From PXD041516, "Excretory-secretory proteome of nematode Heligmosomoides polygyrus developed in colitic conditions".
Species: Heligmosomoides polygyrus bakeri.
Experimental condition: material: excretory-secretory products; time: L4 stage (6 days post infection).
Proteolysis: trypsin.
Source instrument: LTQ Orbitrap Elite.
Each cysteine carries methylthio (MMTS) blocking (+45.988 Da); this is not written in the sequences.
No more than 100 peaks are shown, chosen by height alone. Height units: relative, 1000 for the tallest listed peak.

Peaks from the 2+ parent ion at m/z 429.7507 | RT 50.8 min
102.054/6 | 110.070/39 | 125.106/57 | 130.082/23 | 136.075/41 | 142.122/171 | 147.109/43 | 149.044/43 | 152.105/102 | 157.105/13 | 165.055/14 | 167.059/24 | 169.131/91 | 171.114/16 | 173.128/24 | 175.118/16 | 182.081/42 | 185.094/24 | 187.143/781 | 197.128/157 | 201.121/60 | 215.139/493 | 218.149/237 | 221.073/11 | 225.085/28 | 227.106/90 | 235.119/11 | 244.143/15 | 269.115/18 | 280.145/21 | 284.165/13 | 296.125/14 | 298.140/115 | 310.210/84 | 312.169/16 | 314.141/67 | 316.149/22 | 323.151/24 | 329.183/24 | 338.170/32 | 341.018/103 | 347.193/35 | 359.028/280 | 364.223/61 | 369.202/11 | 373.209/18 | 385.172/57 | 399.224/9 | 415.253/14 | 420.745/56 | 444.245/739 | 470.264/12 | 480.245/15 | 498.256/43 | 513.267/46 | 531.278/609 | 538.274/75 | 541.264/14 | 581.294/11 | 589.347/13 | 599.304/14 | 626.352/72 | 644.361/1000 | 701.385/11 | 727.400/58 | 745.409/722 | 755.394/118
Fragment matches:
ion	m/z
y_2	218.149
y_3	347.193
y_4	444.245
y_5	531.278
y_6	644.361
y_7	745.409
y_7(2+)	373.209
b_2	215.139
b_4	415.253
y_2-NH3	201.121
y_3-H2O	329.183
y_5-H2O	513.267
y_6-H2O	626.352
y_7-H2O	727.400
b_2-H2O	197.128
b_3-H2O	310.210
a_2	187.143
prec-H2O(2+)	420.745
int PEA	298.140
int SPEA	385.172
int TLSP	399.224
immonium E	102.054
Leading candidate: LTLSPEAK, probability 0.99
Modified residues: none
Error: +1.2 ppm
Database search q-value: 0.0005
Precursor neutral mass: 857.487 Da
Residues the ladder does not order: A7-K8